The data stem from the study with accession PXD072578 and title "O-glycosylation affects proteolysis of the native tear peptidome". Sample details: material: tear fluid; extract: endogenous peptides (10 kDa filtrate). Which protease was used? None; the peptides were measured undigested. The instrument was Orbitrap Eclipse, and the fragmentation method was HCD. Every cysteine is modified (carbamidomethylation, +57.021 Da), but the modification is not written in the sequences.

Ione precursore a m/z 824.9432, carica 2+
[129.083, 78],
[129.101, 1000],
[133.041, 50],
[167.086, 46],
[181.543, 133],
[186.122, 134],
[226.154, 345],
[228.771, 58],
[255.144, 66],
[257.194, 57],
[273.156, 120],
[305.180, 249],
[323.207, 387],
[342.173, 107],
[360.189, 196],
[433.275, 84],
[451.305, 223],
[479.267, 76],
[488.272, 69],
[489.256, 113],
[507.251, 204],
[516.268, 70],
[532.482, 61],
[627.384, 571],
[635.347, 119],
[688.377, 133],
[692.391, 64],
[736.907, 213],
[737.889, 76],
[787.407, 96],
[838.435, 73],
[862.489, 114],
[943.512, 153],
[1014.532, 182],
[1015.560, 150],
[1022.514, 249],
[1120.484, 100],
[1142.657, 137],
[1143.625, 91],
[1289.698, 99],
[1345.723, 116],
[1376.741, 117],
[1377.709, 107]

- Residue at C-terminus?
  Residue: alanine (A).

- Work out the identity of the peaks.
  m/z 186.122: int. GK
m/z 226.154: int. PK
m/z 255.144: b3-H2O
m/z 273.156: b3
m/z 305.180: y3
m/z 323.207: int. PPK
m/z 342.173: b4-H2O
m/z 360.189: b4
m/z 433.275: y4
m/z 451.305: int. PPKK
m/z 507.251: b5
m/z 627.384: y6
m/z 635.347: b6
m/z 688.377: b7-H2O
m/z 736.907: b14²⁺
m/z 787.407: y7
m/z 862.489: b9
m/z 943.512: y9
m/z 1014.532: y10
m/z 1022.514: b10
m/z 1142.657: y11
m/z 1289.698: y12
m/z 1376.741: y13

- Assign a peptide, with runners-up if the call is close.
  SGKSFKAGVCPPKKSA
Probability: 0.99

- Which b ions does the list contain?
  b3, b4, b5, b6, b9, b10 and b14.

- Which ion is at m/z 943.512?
  m/z 943.512 is labelled y9, which refers to the last 9 residues (GVCPPKKSA), charge 1+.